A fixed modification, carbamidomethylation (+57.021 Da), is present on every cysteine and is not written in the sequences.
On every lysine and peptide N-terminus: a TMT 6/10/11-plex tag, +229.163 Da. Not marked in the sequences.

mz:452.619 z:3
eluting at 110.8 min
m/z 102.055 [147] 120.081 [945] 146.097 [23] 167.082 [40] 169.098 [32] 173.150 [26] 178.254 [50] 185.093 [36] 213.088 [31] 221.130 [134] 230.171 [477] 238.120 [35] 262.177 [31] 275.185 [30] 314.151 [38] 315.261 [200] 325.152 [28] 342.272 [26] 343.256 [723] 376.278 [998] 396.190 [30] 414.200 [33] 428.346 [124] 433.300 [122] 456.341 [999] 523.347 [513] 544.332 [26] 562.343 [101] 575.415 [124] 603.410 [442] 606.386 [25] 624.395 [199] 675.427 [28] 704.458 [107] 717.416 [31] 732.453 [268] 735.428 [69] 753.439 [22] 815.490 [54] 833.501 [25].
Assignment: LLFETFK (confident)
Elemental formula: C61[13C]8H108N10[15N]2O15
Calculated mass: 1354.8266 Da
Share of listed intensity explained: 88%
Protein: Stage 0 sporulation protein A homolog (Dhaf_4841, B8FZ84)
Measured neutral mass: 1354.835 Da
Fragment ions:
ion	m/z
b2+	456.341
y1+	376.278
imm(F)	120.081
b1+	343.256
y2+	523.347
whole tag	230.171
b3+	603.410
b4+	732.453
a1+	315.261
y3+	624.395
imm(E)	102.055
a2+	428.346
a3+	575.415
a4+	704.458
y4-H2O+	735.428
b5-H2O+	815.490
y2++	262.177
y3-H2O+	606.386
b5+	833.501
y4+	753.439

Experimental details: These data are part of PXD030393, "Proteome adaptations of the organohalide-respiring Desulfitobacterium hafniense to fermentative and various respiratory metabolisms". Species of origin: Desulfitobacterium hafniense DCB-2. Recorded for this sample: strain: DCB-2; material: cells; extract: OFF-Gel peptide fraction; fraction: 07. The protease here was trypsin. Spectra were acquired by HCD fragmentation; the instrument was Orbitrap Fusion Lumos.